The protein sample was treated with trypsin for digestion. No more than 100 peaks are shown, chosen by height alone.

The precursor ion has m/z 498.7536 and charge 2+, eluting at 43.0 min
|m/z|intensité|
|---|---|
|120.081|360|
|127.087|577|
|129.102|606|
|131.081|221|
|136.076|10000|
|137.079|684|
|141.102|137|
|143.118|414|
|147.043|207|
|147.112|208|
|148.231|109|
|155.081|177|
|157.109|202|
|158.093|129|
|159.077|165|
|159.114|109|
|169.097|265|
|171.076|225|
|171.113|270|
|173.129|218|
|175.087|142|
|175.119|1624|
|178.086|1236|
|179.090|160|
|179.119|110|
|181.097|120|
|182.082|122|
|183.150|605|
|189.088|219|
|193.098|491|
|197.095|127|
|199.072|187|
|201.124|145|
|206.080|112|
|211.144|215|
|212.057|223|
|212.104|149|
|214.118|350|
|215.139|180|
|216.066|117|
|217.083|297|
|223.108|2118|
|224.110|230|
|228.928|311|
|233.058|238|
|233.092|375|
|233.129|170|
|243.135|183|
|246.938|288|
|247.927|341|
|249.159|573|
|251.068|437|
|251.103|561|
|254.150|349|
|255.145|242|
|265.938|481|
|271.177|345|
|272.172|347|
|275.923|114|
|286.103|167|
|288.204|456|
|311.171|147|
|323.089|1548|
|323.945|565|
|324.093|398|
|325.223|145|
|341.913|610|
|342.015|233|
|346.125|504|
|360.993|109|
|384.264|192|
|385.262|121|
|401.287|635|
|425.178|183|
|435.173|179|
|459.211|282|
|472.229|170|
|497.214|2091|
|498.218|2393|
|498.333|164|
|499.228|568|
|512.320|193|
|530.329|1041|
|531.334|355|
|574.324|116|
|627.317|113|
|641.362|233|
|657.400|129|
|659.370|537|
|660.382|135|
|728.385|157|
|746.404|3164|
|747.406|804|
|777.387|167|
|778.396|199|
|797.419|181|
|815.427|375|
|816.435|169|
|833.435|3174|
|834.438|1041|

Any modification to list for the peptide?
None.

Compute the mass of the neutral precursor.
Mass (neutral) 995.493 Da, computed as (m/z − 1.00728) × 2.

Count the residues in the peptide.
It has 8 residues.

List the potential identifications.
#1 YSSEELLR - 0.99

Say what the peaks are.
136.076 imm. Y, 137.079 imm. Y isotope, 157.109 y1-H2O, 158.093 y1-NH3, 175.119 y1, 189.088 int(SE-CO), 199.072 int(SE-H2O), 215.139 int(EL-CO), 217.083 int(SE), 223.108 a2, 224.110 a2 isotope, 233.092 b2-H2O, 243.135 int(EL), 251.103 b2, 271.177 y2-NH3, 288.204 y2, 346.125 int(SEE), 384.264 y3-NH3, 401.287 y3, 459.211 int(SEEL), 512.320 y4-H2O, 530.329 y4, 531.334 y4 isotope, 641.362 y5-H2O, 659.370 y5, 746.404 y6, 747.406 y6 isotope, 815.427 y7-H2O, 816.435 y7-H2O isotope, 833.435 y7, 834.438 y7 isotope

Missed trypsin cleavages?
No missed sites.

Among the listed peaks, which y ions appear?
y1, y2, y3, y4, y5, y6 and y7.

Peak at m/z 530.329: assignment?
m/z 530.329, ion y4, the last 4 residues (ELLR), charge 1+.